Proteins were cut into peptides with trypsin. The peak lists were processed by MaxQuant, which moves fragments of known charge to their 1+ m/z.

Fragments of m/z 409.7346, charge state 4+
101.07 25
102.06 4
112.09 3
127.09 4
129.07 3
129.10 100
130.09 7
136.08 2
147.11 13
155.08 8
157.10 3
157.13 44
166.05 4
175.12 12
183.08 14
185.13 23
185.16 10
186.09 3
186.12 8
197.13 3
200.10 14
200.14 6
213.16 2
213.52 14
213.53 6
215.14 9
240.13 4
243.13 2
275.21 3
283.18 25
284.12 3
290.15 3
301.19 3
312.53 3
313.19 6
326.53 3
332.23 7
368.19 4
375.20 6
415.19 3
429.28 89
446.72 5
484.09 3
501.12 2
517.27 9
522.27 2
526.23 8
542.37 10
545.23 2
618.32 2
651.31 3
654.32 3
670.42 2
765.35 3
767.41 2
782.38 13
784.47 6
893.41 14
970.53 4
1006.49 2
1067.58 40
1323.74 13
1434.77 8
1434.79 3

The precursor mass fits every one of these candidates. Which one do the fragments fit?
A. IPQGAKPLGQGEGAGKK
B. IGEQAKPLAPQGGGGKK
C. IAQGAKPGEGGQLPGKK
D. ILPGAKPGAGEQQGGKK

Choose C, IAQGAKPGEGGQLPGKK.

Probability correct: 99%
Fragment matches:
- 147.11: y1+
- 275.21: y2+
- 332.23: y3+
- 429.28: y4+
- 215.14: y4++
- 542.37: y5+
- 670.42: y6+
- 784.47: y8+
- 970.53: y10+
- 1067.58: y11+
- 1323.74: y14+
- 185.13: b2+
- 313.19: b3+
- 129.10: y1-H2O+
- 130.09: y1-NH3+
- 1434.77: y15-NH3+
- 157.13: a2+
- 127.09: internal PG-CO
- 129.07: internal GA
- 155.08: internal PG
- 186.09: internal QG
- 186.12: internal GK
- 200.10: internal AQ
- 200.14: internal AK
- 283.18: internal KPG
- 284.12: internal PGE
- 526.23: internal PGEGGQ
- 101.07: imm Q
- 102.06: imm E